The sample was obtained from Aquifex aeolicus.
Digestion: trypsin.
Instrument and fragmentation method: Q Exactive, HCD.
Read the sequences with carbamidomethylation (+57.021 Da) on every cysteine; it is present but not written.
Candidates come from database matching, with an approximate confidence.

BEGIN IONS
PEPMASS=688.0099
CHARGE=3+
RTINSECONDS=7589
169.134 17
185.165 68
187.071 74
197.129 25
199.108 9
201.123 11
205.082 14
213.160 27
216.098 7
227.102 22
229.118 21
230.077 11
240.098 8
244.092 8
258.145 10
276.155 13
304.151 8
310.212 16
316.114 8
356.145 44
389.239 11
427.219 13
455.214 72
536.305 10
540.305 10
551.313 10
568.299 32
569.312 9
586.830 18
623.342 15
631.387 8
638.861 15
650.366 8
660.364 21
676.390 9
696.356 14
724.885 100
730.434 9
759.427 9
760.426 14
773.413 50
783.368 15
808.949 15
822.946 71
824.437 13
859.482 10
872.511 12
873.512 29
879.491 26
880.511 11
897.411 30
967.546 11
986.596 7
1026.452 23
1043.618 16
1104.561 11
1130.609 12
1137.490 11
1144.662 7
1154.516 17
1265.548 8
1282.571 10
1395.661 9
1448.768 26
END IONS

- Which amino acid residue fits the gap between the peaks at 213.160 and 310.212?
  For a gap of 97.052, the match is proline (P), with residue mass 97.053.

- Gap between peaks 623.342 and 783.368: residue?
  The gap amounts to 160.026; the matching residue is cysteine (C) with carbamidomethylation at residue mass 160.031.

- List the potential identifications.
  1. VIPEEVIQQENCSFLEK	99%

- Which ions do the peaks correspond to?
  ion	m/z
y(2)	276.155
y(3)	389.239
y(4)	536.305
y(5)	623.342
y(6)	783.368
y(7)	897.411
y(8)	1026.452
y(9)	1154.516
y(10)	1282.571
y(11)	1395.661
b(2)	213.160
b(3)	310.212
b(5)	568.299
y(2)-H2O	258.145
y(9)-NH3	1137.490
y(10)-NH3	1265.548
a(2)	185.165
a(5)	540.305
int(PEE)	356.145
int(PEEV)	455.214
int(PEEVIQ)	696.356

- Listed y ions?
  y2, y3, y4, y5, y6, y7, y8, y9, y10 and y11.

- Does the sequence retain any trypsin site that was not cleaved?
  None were missed.

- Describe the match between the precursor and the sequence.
  The calculated value is m/z 688.0102, and the resulting error is -0.5 ppm.